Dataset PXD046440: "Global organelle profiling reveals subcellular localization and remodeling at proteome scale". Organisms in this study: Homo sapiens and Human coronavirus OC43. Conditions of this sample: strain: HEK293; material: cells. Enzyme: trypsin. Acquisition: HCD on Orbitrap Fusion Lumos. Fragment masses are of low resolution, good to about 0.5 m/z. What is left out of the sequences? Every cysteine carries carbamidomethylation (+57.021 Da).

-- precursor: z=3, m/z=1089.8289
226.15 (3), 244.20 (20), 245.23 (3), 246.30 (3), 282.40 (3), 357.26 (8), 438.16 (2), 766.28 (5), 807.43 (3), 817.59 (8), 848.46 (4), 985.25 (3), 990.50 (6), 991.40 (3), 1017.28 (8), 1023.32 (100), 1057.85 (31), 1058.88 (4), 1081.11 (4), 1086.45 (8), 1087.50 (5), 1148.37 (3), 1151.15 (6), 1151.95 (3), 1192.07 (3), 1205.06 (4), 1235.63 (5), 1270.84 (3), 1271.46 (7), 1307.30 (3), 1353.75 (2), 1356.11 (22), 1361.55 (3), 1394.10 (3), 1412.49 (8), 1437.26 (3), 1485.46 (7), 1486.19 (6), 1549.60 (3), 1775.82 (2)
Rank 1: LSPPSSSAASSYSFSDLN[+0.9840]STRGDADMYDLPK
Certainty: 0.50
Other possibilities: LSPPSSSAASSYSFSDLNSTRGDADMYDLPK as its M+1 isotope, probability 0.05; another sequence or form, probability 0.45
The extra dalton could be deamidation or an isotope peak.
Observed mass: 3266.465 Da
What each peak is for the first candidate:
244.20 y2
357.26 y3
1148.37 y20^2
1192.07 y21^2
1235.63 y22^2
1271.46 y23^2
1394.10 y26^2
1437.26 y27^2
226.15 y2-18
1057.85 y19-18^2
1017.28 y29-18^3
1023.32 y18^2 or y29^3